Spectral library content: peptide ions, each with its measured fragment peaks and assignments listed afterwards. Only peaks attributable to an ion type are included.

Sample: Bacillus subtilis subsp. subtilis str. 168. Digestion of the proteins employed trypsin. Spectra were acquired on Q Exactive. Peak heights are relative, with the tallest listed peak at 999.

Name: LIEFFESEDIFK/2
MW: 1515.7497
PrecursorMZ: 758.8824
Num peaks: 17
120.081 325 Imm-F
129.103 66 y(1)-H2O
147.113 133 y(1)
199.181 999 a(2)
215.139 53 internal-IE-CO
227.176 388 b(2)
243.134 75 internal-IE
249.123 115 internal-EF-CO
277.119 156 internal-EF
294.182 108 y(2)
332.107 54 internal-SED
356.218 142 b(3)
522.289 83 y(4)
738.366 125 y(6)
867.407 168 y(7)
1014.478 311 y(8)
1161.548 122 y(9)
P(correct): 99%

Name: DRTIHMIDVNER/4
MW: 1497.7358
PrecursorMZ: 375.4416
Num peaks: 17
102.055 57 Imm-E
104.053 307 Imm-M
110.072 479 Imm-H
112.088 63 Imm-R-NH3
158.093 140 y(1)-NH3
175.119 652 y(1)
286.152 57 y(2)-H2O
304.162 146 y(2)
377.688 93 b(6)++
401.181 265 y(3)-NH3
418.205 246 y(3)
434.228 51 b(7)++
486.267 223 b(4)
497.219 48 internal-HMID
623.327 999 b(5)
754.370 51 b(6)
982.477 354 b(8)
P(correct): 99%

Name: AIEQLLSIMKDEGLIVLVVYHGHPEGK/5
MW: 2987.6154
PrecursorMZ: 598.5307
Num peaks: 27
104.054 140 Imm-M
110.072 251 Imm-H
129.103 346 y(1)-H2O
136.076 184 Imm-Y
147.114 102 y(1)
157.134 999 a(2)
173.130 70 internal-LS-CO
185.129 349 b(2)
185.165 520 internal-IV-CO
201.124 75 internal-LS
204.135 325 y(2)
213.160 495 internal-IV
240.098 219 internal-EQ-H2O
258.109 158 internal-EQ
312.229 128 internal-VLV
412.224 75 y(4)-H2O
430.232 430 y(4)
442.229 94 b(4)
555.311 138 b(5)
624.310 224 y(6)
761.370 469 y(7)
924.435 345 y(8)
1023.504 857 y(9)
1122.575 995 y(10)
1235.657 872 y(11)
1334.728 508 y(12)
1428.730 405 b(13)
P(correct): 99%

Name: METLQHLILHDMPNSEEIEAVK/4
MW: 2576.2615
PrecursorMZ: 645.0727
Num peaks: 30
102.056 363 Imm-E
104.053 732 Imm-M
110.072 498 Imm-H
129.103 503 y(1)-H2O
130.087 296 y(1)-NH3
147.113 550 y(1)
184.108 90 internal-PN-CO
187.145 574 internal-TL-CO
197.128 170 internal-TL-H2O
212.103 243 internal-PN
215.139 565 internal-TL
217.081 115 internal-SE
225.124 93 internal-EI-H2O
233.095 521 a(2)
243.134 147 internal-EI
246.181 175 y(2)
253.093 189 internal-HD
261.090 374 b(2)
300.156 144 internal-EAV
314.172 121 internal-IEA
317.220 260 y(3)
362.138 126 b(3)
446.261 370 y(4)
559.344 269 y(5)
688.389 685 y(6)
817.434 86 y(7)
904.454 118 y(8)
1115.563 506 y(10)
1331.680 999 b(11)
1462.723 213 b(12)
P(correct): 99%

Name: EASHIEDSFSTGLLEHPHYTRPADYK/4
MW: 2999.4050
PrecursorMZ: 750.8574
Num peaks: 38
110.072 193 Imm-H
120.081 999 Imm-F
129.103 258 y(1)-H2O
130.087 63 y(1)-NH3
136.076 54 Imm-Y
147.113 183 y(1)
183.077 79 b(2)-H2O
199.181 285 internal-LL-CO
227.176 113 internal-LL
235.121 91 internal-HP
267.110 54 internal-EH
272.160 46 internal-TGL
292.166 55 y(2)-H2O
310.176 602 y(2)
380.192 54 internal-HIE
407.170 92 b(4)-H2O
425.176 107 b(4)
520.250 53 b(5)-H2O
538.262 106 b(5)
649.297 44 b(6)-H2O
764.319 75 b(7)-H2O
782.332 89 b(7)
851.352 317 b(8)-H2O
869.365 214 b(8)
870.449 104 y(14)++
998.416 95 b(9)-H2O
1016.432 84 b(9)
1085.464 59 b(10)-H2O
1247.619 566 y(10)
1366.664 130 y(11)-H2O
1384.671 141 y(11)
1513.721 132 y(12)
1626.805 345 y(13)
1778.885 45 y(15)-H2O
1796.913 668 y(15)
1897.960 428 y(16)
1966.979 43 y(17)-H2O
1984.995 497 y(17)
P(correct): 99%